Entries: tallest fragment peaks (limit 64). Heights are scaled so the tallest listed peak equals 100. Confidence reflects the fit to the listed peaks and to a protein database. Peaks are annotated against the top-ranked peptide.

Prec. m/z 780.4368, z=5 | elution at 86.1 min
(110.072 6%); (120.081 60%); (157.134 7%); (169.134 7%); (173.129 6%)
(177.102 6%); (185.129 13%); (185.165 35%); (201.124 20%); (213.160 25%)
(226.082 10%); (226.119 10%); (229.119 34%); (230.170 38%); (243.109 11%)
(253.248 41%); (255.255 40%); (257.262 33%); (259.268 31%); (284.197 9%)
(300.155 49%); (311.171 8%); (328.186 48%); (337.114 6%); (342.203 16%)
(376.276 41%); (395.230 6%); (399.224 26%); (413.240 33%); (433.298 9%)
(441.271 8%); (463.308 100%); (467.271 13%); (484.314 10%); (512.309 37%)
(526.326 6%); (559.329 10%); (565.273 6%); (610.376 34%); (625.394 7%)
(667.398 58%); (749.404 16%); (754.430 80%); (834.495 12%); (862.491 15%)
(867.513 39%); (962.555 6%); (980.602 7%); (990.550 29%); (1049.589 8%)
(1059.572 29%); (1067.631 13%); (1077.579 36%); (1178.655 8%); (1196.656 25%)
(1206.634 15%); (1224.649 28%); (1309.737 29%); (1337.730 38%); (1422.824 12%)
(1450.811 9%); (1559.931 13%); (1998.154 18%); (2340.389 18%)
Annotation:
immonium F 120.081
int. LA-CO 157.134
int. LS-CO 173.129
int. LA 185.129
a2+ 185.165
int. LS 201.124
b2+ 213.160
int. LD 229.119
cleaved tag 230.170
int. NQ 243.109
int. DLA 300.155
int. PVN 311.171
b3+ 328.186
int. LDL 342.203
y1+ 376.276
int. LDLA 413.240
b4+ 441.271
y2+ 463.308
int. PVNR 467.271
a5+ 484.314
b5+ 512.309
y3+ 610.376
b6+ 625.394
y4+ 667.398
y5+ 754.430
y6+ 867.513
y7+ 980.602
y27+++ 1059.572
y8+ 1067.631
y9-NH3+ 1178.655
y20++ 1206.634
Proposed peptide: VLDLAIPVNRPGQIQSFLLSGNQNQQSILSGFSK[+229.1629]
Confidence: possible
Competing matches: VLDLAIPVNRPGQLQSFLLSGNQNQQSILSGFSK[+229.1629] - possible
The I/L forms fit the peaks equally well.
Neutral mass: 3897.148 Da

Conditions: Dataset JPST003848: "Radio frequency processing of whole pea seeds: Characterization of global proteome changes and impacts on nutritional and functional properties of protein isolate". Taxon: Lathyrus oleraceus subsp. oleraceus. Recorded for this sample: material: seed protein isolate. The protein sample was treated with trypsin for digestion. The instrument used was Q Exactive.